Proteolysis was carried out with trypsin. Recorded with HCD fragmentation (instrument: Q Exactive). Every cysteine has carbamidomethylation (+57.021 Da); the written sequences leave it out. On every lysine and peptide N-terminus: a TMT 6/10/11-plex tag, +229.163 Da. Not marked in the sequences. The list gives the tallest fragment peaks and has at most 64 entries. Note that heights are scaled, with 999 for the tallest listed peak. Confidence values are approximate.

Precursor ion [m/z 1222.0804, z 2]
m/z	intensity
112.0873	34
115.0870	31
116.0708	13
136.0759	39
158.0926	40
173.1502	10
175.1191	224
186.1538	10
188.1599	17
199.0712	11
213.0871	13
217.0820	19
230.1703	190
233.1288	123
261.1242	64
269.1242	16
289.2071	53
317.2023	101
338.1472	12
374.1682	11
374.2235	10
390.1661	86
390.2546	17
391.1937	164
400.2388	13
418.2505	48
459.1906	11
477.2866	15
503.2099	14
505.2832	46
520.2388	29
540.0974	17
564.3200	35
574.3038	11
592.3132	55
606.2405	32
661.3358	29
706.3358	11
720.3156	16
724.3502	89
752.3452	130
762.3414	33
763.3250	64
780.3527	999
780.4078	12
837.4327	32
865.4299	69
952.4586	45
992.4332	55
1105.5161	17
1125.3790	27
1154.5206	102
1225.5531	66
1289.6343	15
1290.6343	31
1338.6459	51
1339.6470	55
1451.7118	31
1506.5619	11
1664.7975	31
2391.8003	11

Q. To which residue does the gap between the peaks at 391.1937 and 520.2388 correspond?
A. With a residue mass of 129.0426, glutamate (E) matches the gap of 129.0451.

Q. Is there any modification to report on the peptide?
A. Nope.

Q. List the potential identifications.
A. STSSCISSDALLPDPYESER (prob. 99%)

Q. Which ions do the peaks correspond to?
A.
  175.1191 y1
  391.1937 y3
  520.2388 y4
  780.3527 y6
  992.4332 y8
  1105.5161 y9
  1289.6343 y11
  317.2023 b1
  418.2505 b2
  505.2832 b3
  592.3132 b4
  752.3452 b5
  865.4299 b6
  952.4586 b7
  1154.5206 b9
  1225.5531 b10
  1338.6459 b11
  158.0926 y1-NH3
  374.1682 y3-NH3
  503.2099 y4-NH3
  762.3414 y6-H2O
  763.3250 y6-NH3
  400.2388 b2-H2O
  574.3038 b4-H2O
  289.2071 a1
  390.2546 a2
  477.2866 a3
  564.3200 a4
  724.3502 a5
  837.4327 a6
  199.0712 int. ES-H2O
  213.0871 int. PD
  217.0820 int. ES
  233.1288 int. PY-CO
  261.1242 int. PY
  390.1661 int. PYE
  606.2405 int. PYESE
  112.0873 imm R-NH3
  136.0759 imm Y
  230.1703 cleaved tag
  1339.6470 b11 iso1

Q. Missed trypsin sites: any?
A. No, none.

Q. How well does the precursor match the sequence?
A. Taking 1222.0784 as the calculated m/z, the error equals +1.6 ppm.

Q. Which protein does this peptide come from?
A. Histone-lysine N-methyltransferase SETD7 (Setd7, Q8VHL1), residues 196 to 215.

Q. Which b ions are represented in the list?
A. b1, b2, b3, b4, b5, b6, b7, b9, b10 and b11.